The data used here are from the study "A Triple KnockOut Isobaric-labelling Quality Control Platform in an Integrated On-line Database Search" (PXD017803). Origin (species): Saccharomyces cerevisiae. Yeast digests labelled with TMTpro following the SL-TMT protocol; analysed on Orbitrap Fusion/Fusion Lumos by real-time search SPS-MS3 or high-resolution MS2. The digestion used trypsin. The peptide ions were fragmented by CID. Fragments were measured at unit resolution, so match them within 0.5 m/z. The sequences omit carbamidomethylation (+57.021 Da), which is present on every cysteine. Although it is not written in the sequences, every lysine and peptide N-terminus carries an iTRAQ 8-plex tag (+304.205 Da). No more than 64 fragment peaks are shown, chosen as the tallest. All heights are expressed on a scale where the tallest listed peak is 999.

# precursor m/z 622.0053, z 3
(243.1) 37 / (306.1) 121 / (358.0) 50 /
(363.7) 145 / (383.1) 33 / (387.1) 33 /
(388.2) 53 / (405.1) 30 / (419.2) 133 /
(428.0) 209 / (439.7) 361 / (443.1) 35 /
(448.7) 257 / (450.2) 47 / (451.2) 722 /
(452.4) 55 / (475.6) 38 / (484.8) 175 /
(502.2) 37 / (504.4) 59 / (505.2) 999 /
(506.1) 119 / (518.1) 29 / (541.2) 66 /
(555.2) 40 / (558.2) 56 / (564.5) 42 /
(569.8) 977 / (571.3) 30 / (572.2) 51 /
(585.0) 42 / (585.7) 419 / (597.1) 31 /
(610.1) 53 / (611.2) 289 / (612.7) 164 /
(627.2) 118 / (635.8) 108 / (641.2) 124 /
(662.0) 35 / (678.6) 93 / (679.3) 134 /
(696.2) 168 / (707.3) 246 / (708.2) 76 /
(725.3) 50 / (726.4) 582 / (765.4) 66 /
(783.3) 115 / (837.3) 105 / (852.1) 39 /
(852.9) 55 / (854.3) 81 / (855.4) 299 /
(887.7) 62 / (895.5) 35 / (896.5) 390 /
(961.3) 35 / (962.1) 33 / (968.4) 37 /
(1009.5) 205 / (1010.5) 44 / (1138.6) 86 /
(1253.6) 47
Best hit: EYVSLLEDCK
Certainty: high, 99%
Could also be: none
Molecular formula: C68[13C]14H134N18[15N]2O26S; Monoisotopic mass: 1862.9909 Da; Matched intensity: 69%; Backbone bonds with an ion: 8 of 9; Organism: Saccharomyces cerevisiae
Assignments: y2++ = 306.1, y3++ = 363.7, b5-H2O++ = 439.7, b5++ = 448.7, y1+ = 451.2, y1+ iso1 = 452.4, y5++ = 484.8, b6++ = 505.2, y6++ = 541.2, b7++ = 569.8, b2+ = 597.1, y2+ = 611.2, b8++ = 627.2, b3-NH3+ = 679.3, b3+ = 696.2, y3+ = 726.4, b4-H2O+ = 765.4, b4+ = 783.3, y4-H2O+ = 837.3, y4+ = 855.4, b5+ = 896.5, y5+ = 968.4, b6+ = 1009.5, b6+ iso1 = 1010.5, b7+ = 1138.6, b8+ = 1253.6